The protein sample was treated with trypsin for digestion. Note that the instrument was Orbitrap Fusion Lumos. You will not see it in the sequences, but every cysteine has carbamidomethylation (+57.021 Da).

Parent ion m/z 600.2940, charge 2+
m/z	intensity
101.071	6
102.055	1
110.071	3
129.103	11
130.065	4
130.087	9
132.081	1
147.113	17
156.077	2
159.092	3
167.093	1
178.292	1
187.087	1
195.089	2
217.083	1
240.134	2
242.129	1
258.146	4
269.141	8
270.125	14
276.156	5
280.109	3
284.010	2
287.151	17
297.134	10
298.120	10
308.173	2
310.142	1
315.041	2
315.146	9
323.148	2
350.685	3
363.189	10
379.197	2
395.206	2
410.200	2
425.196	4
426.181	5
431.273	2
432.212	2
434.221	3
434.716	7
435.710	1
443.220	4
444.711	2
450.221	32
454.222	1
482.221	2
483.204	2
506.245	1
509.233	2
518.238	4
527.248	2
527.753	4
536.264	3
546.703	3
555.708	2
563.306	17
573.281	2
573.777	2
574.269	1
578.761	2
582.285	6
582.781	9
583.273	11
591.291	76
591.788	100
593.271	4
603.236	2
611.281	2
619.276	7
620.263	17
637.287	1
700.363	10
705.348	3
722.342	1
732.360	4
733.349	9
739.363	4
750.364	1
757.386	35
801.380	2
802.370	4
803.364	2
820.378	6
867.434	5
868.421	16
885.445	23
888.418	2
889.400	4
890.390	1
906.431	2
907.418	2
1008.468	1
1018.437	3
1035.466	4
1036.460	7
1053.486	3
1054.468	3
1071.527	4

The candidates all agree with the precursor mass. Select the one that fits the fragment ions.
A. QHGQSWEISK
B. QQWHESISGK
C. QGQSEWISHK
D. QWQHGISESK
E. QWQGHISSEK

QWQGHISSEK, labeled E. The counts of b and y ions that match are 6 for A, 7 for B, 5 for C, 15 for D and 17 for E.

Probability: 0.99
Peak identities:
mz,ion
101.071,a1
102.055,immonium E
110.071,immonium H
129.103,y1-H2O
130.087,y1-NH3
147.113,y1
159.092,immonium W
167.093,internal GH-CO
195.089,internal GH
217.083,internal SE
258.146,y2-H2O
276.156,y2
287.151,a2
297.134,b2-H2O
298.120,b2-NH3
308.173,internal GHI
310.142,b5-H2O++
315.146,b2
323.148,internal QGH
350.685,y6++
363.189,y3
379.197,y7++
395.206,internal GHIS
410.200,b7-H2O++
425.196,b3-H2O
426.181,b3-NH3
432.212,y4-H2O
434.221,y8-H2O++
434.716,y8-NH3++
450.221,y4
482.221,b4-H2O
483.204,b4-NH3
518.238,b9-H2O++
527.248,b9++
527.753,y9-NH3++
536.264,y9++
563.306,y5
591.291,prec-H2O++
591.788,prec-NH3++
619.276,b5-H2O
620.263,b5-NH3
637.287,b5
700.363,y6
732.360,b6-H2O
733.349,b6-NH3
750.364,b6
757.386,y7
820.378,b7-NH3
867.434,y8-H2O
868.421,y8-NH3
885.445,y8
906.431,b8-H2O
1035.466,b9-H2O
1036.460,b9-NH3
1053.486,b9
1071.527,y9